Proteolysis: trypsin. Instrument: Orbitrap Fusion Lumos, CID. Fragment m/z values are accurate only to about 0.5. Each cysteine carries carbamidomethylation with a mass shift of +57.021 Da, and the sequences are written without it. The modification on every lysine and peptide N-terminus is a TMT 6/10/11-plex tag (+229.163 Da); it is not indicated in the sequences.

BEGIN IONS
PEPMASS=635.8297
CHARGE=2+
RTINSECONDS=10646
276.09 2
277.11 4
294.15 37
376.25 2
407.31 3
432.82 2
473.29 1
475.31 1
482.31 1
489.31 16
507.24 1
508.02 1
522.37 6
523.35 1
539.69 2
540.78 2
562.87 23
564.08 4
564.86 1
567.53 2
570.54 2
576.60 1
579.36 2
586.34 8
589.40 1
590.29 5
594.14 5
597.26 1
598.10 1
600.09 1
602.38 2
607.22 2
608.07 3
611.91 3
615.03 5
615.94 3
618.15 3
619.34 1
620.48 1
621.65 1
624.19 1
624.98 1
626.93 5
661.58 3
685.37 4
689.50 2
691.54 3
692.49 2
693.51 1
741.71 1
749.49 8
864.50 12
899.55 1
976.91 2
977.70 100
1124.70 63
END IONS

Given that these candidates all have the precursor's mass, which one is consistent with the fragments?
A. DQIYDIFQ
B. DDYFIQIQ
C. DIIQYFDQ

Choice A (DQIYDIFQ). Match counts for b and y ions: 10 for A, 1 for B and 1 for C.

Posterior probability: 99%
Fragment matches: 277.11 y2-NH3 | 294.15 y2 | 407.31 y3 | 522.37 y4 | 523.35 y4 isotope | 586.34 b3 | 626.93 precursor-H2O 2+ | 685.37 y5 | 749.49 b4 | 864.50 b5 | 977.70 b6 | 1124.70 b7